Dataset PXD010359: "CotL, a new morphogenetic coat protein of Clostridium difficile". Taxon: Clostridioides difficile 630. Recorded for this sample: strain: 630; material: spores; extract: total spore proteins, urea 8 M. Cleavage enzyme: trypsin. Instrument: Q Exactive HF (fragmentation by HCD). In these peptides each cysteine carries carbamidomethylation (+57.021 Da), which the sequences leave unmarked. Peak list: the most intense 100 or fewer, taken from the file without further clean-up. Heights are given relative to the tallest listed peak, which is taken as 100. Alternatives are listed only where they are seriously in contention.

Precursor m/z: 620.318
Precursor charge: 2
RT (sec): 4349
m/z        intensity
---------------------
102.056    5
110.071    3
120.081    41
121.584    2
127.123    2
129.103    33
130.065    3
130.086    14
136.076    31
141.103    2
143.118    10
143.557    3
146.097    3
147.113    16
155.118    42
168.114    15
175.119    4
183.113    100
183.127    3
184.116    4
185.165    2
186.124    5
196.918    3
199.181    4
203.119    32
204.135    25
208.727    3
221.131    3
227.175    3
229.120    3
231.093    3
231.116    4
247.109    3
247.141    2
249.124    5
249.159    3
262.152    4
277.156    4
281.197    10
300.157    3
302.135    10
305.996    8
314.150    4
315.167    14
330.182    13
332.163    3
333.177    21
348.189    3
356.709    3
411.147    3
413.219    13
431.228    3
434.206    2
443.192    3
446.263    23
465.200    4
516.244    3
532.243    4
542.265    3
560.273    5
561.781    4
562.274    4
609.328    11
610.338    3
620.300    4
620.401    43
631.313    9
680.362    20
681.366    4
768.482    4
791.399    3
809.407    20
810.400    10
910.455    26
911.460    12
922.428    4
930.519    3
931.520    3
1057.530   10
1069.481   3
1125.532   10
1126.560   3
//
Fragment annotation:
mz,ion
147.113,y1
204.135,y2
333.177,y3
446.263,y4
609.328,y5
680.362,y6
809.407,y7
910.455,y8
1057.530,y9
183.113,b2
330.182,b3
431.228,b4
560.273,b5
631.313,b6
129.103,y1-H2O
130.086,y1-NH3
186.124,y2-H2O
315.167,y3-H2O
791.399,y7-H2O
413.219,b4-H2O
542.265,b5-H2O
155.118,a2
221.131,internal FT-CO
231.116,internal FT-H2O
249.124,internal FT
249.159,internal YL-CO
277.156,internal YL
300.157,internal LEG
302.135,internal TEA
465.200,internal TEAY
102.056,immonium E
120.081,immonium F
136.076,immonium Y
184.116,b2 isotope
681.366,y6 isotope
911.460,y8 isotope
Peptide call: (+26.02)-VGFTEAYLEGK (0.90)
PTMs: an acetaldehyde adduct on the N-terminus
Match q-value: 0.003
Protein match: Class III stress response-related ATPase, AAA+ superfamily (clpC, Q18CA9)
Location: 53-63
Observed mass: 1238.621 Da
Order taken from the database: V1-G2